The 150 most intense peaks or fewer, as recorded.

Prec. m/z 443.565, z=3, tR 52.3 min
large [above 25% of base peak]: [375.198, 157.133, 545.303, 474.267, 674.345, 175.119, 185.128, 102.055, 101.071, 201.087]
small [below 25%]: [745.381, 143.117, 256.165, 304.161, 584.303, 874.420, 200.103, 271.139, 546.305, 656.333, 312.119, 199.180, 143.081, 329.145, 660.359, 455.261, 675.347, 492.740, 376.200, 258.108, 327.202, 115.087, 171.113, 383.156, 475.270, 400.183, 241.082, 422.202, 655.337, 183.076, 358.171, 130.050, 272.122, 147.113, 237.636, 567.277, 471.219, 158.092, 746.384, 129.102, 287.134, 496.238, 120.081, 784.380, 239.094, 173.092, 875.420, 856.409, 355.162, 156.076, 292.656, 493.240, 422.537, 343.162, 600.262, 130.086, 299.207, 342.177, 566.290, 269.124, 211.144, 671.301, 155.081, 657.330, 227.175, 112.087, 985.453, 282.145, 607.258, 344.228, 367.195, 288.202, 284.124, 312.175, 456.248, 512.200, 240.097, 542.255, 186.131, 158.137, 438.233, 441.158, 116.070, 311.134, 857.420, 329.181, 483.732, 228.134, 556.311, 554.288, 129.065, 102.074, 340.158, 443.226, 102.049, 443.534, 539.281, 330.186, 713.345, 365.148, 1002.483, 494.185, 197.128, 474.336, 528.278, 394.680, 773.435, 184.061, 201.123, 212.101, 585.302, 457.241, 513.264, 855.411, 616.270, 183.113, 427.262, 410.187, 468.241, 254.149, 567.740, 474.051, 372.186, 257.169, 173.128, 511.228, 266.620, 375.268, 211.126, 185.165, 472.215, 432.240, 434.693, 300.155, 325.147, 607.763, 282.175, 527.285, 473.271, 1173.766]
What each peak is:
  175.119 y1 +R
  304.161 y2 +E
  375.198 y3 +A
  474.267 y4 +V
  237.636 y4++
  545.303 y5 +A
  674.345 y6 +E
  745.381 y7 +A
  874.420 y8 +E
  1002.483 y9 +Q
  185.128 b2 +AL
  256.165 b3 +A
  327.202 b4 +A
  455.261 b5 +Q
  584.303 b6 +E
  655.337 b7 +A
  784.380 b8 +E
  855.411 b9 +A
  158.092 y1-NH3
  287.134 y2-NH3
  358.171 y3-NH3
  457.241 y4-NH3
  528.278 y5-NH3
  656.333 y6-H2O
  856.409 y8-H2O
  985.453 y9-NH3
  492.740 y9-H2O++
  438.233 b5-NH3
  566.290 b6-H2O
  567.277 b6-NH3
  157.133 a2
  299.207 a4
  427.262 a5
  556.311 a6
  115.087 int AA-CO
  143.081 int AA
  143.117 int AV-CO
  171.113 int AV
  173.092 int EA-CO
  183.076 int EA-H2O
  200.103 int AQ
  201.087 int EA
  240.097 int QE-H2O
  258.108 int QE
  271.139 int AAQ
  272.122 int AEA
  282.145 int EAV-H2O
  300.155 int EAV
  311.134 int AQE-H2O
  329.145 int AQE
  400.183 int AAQE
  101.071 imm(Q)
  102.055 imm(E)
  112.087 imm(R-NH3)
  102.074 imm(Q) isotope
  158.137 a2 isotope
  186.131 b2 isotope
  257.169 b3 isotope
  376.200 y3 isotope
  475.270 y4 isotope
  493.240 y9-H2O++ isotope
  546.305 y5 isotope
  585.302 b6 isotope
  657.330 y6-H2O isotope
  675.347 y6 isotope
  746.384 y7 isotope
  875.420 y8 isotope
Best match: ALAAQEAEAVAER
Conf.: secure
Next best: none
PTMs: none
Chemical formula: C55H93N17O21
Explained intensity: 77%
Backbone bonds with an ion: 11 of 12
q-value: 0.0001
Neutral mass: 1327.673 Da
Residues the ladder does not order: A1-L2

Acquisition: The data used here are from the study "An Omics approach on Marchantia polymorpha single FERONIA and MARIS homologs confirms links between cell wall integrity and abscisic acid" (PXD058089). Sample species: Marchantia polymorpha. Recorded for this sample: run type: fraction series; material: thallus with rhizoids; pooled conditions: Tak-1, Tak-2, Mpfer-1, Mpmri-1; extract: strong cation exchange fractionation; fraction: SCX fraction 5. Protease: trypsin. MS instrument: Q Exactive Plus | fragmentation: HCD.